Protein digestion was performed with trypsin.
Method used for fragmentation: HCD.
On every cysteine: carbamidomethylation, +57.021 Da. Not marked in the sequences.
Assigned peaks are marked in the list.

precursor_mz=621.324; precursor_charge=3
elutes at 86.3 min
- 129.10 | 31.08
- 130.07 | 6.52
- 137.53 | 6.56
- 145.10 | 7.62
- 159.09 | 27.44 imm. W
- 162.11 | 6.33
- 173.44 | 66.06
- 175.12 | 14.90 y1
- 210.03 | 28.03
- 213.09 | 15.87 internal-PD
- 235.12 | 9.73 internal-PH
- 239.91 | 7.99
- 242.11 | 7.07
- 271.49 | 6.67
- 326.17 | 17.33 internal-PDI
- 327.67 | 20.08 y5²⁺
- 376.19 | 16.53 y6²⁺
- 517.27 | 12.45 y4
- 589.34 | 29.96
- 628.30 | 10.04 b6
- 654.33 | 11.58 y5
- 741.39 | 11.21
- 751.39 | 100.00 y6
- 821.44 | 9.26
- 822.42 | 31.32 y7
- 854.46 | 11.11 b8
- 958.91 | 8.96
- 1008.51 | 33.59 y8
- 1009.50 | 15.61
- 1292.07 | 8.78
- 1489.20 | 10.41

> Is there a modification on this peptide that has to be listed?
Yes. On the peptide: acetylation on the N-terminus.

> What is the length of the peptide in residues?
Residues: 16.

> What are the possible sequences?
[Acetyl]-SGTKPDILWAPHQVDR (near certain, 99%)

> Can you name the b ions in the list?
b6 and b8.

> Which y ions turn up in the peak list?
y1, y4, y5, y6, y7 and y8.